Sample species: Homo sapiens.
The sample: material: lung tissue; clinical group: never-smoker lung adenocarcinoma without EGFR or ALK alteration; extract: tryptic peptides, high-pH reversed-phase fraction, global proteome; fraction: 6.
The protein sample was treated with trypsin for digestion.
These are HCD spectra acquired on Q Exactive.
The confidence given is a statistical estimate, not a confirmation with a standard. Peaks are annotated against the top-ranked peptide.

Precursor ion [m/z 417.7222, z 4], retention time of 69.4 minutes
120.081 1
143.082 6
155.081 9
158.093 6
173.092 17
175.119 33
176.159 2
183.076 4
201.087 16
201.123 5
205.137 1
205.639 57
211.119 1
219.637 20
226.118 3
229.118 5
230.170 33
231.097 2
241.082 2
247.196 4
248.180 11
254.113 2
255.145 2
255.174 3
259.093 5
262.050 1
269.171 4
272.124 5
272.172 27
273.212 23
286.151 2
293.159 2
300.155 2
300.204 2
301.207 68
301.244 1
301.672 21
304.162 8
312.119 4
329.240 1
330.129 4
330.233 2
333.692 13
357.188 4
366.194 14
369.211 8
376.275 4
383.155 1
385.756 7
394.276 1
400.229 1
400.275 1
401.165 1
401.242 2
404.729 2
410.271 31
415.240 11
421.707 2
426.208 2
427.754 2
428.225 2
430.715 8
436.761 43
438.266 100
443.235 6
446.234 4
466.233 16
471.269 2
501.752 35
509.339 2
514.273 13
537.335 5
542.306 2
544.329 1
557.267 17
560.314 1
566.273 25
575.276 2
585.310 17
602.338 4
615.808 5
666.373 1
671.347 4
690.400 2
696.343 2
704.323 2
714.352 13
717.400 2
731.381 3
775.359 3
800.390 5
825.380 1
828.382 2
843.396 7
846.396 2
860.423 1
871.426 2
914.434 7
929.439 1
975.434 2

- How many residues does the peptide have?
  Residues: 13.

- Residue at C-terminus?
  The residue is arginine (R).

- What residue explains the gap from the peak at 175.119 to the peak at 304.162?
  For a gap of 129.043, the match is glutamate (E), with residue mass 129.043.

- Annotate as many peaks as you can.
    175.119 y(1)
  304.162 y(2)
  602.338 y(5)
  301.672 y(5)^2
  731.381 y(6)
  366.194 y(6)^2
  860.423 y(7)
  430.715 y(7)^2
  466.233 y(8)^2
  501.752 y(9)^2
  566.273 y(10)^2
  615.808 y(11)^2
  301.207 b(1)
  438.266 b(2)
  219.637 b(2)^2
  537.335 b(3)
  269.171 b(3)^2
  666.373 b(4)
  333.692 b(4)^2
  369.211 b(5)^2
  404.729 b(6)^2
  158.093 y(1)-17
  286.151 y(2)-18
  443.235 y(3)-17
  514.273 y(4)-17
  585.310 y(5)-17
  293.159 y(5)-17^2
  714.352 y(6)-17
  357.188 y(6)-18^2
  843.396 y(7)-17
  421.707 y(7)-18^2
  914.434 y(8)-17
  557.267 y(10)-18^2
  273.212 a(1)
  410.271 a(2)
  509.339 a(3)
  143.082 int. AA
  173.092 int. EA-28
  183.076 int. EA-18
  201.087 int. EA
  201.123 int. VE-28
  229.118 int. VE
  231.097 int. EE-28
  241.082 int. EE-18
  254.113 int. EAA-18
  259.093 int. EE
  272.124 int. EAA
  300.155 int. VEA
  312.119 int. AEE-18
  330.129 int. AEE
  401.165 int. EAAE
  428.225 int. EAAR
  230.170 intact tag

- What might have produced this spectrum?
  {"(tmt)-AHVEAAEEAARER": 0.99}

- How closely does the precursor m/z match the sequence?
  Error +0.4 ppm vs. calculated m/z 417.7220.

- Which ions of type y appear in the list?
  y1, y2, y5, y6, y7, y8, y9, y10 and y11.

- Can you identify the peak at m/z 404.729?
  m/z 404.729 is assigned as b(6)^2, that is, the first 6 residues (AHVEAA), charge 2+.

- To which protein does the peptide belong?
  E3 ubiquitin-protein ligase TRIM56 (TRIM56, Q9BRZ2), residues 279 to 291.